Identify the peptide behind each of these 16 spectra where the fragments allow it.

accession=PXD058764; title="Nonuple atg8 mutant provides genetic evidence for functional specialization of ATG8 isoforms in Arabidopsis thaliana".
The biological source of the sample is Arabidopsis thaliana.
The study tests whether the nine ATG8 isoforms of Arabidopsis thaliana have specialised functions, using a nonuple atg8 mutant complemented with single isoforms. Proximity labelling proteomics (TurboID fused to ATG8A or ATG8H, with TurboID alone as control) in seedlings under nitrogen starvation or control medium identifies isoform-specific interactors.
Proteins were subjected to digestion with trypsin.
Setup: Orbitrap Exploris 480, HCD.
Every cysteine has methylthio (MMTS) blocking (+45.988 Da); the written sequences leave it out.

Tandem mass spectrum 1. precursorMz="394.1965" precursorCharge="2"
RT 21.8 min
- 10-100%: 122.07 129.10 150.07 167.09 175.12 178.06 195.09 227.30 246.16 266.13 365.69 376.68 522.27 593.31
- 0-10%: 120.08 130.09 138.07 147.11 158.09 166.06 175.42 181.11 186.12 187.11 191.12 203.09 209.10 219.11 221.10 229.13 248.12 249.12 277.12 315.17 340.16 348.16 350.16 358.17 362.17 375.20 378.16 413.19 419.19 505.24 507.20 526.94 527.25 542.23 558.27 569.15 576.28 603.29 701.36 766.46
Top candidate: unknown
Measured neutral mass: 786.378 Da

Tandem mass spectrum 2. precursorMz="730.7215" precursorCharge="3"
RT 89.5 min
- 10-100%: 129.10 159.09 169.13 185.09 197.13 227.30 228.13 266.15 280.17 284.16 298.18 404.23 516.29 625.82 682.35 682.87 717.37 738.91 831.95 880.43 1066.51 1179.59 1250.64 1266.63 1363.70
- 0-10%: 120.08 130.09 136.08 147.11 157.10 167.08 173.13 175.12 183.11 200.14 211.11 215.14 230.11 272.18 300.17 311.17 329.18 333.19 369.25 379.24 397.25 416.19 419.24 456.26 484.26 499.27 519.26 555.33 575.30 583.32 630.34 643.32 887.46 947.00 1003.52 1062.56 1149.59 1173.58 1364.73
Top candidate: no peptide assigned
Measured neutral mass: 2189.143 Da

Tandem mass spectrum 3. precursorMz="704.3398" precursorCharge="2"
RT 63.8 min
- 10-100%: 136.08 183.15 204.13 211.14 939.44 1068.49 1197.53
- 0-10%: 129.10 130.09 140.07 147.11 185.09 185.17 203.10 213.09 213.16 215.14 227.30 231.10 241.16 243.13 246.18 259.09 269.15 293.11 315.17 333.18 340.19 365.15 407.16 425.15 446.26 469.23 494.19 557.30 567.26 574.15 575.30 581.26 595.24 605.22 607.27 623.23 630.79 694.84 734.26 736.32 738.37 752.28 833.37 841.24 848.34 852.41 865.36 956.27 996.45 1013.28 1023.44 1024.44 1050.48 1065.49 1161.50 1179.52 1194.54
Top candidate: unknown
Measured neutral mass: 1406.665 Da

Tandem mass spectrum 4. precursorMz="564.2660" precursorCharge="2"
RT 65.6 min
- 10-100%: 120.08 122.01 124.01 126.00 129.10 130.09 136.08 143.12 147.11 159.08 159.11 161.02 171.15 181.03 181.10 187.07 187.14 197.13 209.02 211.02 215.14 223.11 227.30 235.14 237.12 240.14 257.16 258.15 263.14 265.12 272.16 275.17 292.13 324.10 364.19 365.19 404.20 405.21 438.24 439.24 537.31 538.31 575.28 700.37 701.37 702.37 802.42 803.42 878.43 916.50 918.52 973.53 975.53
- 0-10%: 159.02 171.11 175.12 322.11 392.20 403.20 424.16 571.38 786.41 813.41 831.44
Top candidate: unknown
Measured neutral mass: 1126.517 Da

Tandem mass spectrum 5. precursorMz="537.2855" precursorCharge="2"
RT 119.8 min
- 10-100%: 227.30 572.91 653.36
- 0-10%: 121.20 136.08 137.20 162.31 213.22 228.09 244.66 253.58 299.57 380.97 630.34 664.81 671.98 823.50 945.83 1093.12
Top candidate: QFAPPKEEK (confidence 0.60)
Measured neutral mass: 1072.556 Da
Annotation: 630.34 = y5

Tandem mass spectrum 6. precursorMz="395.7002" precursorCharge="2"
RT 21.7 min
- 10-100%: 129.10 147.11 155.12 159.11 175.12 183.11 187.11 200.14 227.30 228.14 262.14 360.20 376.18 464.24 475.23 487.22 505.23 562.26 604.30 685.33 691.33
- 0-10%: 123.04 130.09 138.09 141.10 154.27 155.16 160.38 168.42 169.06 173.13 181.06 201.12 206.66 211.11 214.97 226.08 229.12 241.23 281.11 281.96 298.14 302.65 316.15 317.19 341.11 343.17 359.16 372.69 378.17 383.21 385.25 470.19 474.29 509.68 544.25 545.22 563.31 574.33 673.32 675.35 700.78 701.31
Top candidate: VSVENDK (confidence 0.98)
Modifications: none; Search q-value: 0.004; Measured neutral mass: 789.386 Da; Residues whose order the peaks leave open: none
Annotation: 691.33 = y6; 159.11 = a2; 604.30 = y5; 505.23 = y4; 187.11 = b2; 376.18 = y3; 129.10 = y1-H2O; 147.11 = y1; 262.14 = y2; 487.22 = y4-H2O; 359.16 = y3-NH3; 316.15 = SVE internal; 130.09 = y1-NH3; 673.32 = y6-H2O; 302.65 = y5++; 298.14 = SVE-H2O internal

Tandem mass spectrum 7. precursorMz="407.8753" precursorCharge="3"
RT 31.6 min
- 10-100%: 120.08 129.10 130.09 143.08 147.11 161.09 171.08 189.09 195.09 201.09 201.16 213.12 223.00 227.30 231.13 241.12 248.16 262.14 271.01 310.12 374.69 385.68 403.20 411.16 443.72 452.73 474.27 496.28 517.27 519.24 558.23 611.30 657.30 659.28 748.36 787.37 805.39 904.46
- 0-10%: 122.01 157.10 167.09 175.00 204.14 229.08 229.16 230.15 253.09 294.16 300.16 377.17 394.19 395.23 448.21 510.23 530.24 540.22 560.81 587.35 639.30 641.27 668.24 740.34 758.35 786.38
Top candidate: not identified
Measured neutral mass: 1220.604 Da

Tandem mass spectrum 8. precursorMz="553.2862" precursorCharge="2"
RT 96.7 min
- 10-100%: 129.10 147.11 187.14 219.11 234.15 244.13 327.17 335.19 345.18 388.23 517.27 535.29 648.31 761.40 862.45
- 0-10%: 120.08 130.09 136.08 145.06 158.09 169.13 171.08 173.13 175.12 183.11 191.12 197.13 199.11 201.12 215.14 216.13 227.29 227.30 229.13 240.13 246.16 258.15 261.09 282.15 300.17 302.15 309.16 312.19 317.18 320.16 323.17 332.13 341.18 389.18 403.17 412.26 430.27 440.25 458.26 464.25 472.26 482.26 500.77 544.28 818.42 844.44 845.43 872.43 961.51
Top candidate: none found
Measured neutral mass: 1104.558 Da

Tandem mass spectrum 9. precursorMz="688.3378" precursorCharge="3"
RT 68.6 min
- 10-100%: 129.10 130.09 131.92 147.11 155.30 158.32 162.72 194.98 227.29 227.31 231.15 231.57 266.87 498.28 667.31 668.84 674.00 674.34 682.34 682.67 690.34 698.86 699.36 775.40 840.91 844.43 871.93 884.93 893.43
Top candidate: no confident match
Measured neutral mass: 2061.992 Da

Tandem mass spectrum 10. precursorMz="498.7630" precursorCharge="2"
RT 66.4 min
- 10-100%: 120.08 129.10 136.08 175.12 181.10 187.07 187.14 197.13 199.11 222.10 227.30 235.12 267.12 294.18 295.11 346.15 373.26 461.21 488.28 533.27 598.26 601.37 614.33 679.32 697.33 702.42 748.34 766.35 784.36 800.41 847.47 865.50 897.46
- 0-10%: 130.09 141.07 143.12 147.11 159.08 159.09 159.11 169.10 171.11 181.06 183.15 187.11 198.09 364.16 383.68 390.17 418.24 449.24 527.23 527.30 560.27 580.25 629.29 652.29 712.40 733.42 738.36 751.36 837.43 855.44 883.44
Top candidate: no peptide assigned
Measured neutral mass: 995.511 Da

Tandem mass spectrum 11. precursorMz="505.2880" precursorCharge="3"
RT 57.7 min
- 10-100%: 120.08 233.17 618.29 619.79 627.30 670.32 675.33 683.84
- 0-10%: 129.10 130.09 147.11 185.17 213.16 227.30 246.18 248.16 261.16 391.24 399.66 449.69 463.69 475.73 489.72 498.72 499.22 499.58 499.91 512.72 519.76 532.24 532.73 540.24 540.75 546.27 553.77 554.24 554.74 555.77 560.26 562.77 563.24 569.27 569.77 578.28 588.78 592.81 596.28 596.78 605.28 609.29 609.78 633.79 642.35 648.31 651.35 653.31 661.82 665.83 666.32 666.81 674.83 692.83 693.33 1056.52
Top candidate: unassigned
Measured neutral mass: 1512.842 Da

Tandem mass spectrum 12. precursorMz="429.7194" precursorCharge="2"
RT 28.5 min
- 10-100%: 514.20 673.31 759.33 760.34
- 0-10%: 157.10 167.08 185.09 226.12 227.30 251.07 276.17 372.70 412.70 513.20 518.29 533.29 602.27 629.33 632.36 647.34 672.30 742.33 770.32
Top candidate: NPEEITR (confidence 0.85)
Modifications: none; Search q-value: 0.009; Measured neutral mass: 857.424 Da; Residues whose order the peaks leave open: E4-I5, T6-R7
Annotation: 647.34 = y5; 276.17 = y2; 372.70 = y6++; 518.29 = y4; 629.33 = y5-H2O

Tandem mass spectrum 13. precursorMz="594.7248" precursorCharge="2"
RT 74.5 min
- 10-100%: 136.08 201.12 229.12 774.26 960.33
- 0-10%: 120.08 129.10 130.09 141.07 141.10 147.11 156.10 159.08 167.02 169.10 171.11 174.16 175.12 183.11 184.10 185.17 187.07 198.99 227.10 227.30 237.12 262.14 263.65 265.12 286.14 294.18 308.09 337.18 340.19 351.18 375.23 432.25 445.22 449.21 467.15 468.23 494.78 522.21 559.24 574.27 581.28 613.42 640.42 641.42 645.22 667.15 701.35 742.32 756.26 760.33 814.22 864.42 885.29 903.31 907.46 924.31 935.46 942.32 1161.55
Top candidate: unidentified
Measured neutral mass: 1187.435 Da

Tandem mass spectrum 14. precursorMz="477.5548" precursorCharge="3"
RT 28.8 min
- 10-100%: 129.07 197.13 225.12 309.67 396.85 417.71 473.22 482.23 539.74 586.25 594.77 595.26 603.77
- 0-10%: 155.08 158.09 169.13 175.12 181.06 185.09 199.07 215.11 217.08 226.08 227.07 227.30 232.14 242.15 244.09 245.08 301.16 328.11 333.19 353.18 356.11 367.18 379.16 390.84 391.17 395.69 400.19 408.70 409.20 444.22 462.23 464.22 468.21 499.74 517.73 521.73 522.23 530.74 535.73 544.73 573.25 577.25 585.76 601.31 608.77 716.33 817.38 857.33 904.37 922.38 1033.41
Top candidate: no peptide assigned
Measured neutral mass: 1429.643 Da

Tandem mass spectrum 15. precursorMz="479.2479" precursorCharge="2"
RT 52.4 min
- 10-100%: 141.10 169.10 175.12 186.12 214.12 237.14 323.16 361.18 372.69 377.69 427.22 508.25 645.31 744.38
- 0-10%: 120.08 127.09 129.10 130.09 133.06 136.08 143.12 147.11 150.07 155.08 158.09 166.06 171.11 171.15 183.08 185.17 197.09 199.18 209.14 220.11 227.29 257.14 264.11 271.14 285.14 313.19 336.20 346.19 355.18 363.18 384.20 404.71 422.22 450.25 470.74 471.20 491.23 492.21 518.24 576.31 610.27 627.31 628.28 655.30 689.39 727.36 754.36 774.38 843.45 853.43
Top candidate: NVVEGHFR (confidence 0.60)
Measured neutral mass: 956.481 Da
Annotation: 186.12 = a2; 645.31 = y5; 744.38 = y6; 323.16 = y5++; 214.12 = b2; 372.69 = y6++; 175.12 = y1; 313.19 = b3; 628.28 = y5-NH3; 285.14 = HF internal; 470.74 = precursor-NH3++; 422.22 = y7++; 727.36 = y6-NH3; 120.08 = immonium F; 257.14 = HF-CO internal; 843.45 = y7; 158.09 = y1-NH3; 197.09 = b2-NH3; 471.20 = EGHF internal

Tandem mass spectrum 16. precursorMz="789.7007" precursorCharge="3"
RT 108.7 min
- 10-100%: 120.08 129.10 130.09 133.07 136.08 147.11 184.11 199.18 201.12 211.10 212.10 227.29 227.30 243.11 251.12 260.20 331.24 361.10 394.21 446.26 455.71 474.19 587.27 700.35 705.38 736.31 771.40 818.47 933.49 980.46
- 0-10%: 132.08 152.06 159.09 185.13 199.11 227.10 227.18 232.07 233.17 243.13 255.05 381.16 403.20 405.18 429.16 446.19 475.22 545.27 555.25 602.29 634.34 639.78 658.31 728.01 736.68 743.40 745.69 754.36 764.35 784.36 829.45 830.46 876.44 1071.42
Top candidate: unidentified
Measured neutral mass: 2366.080 Da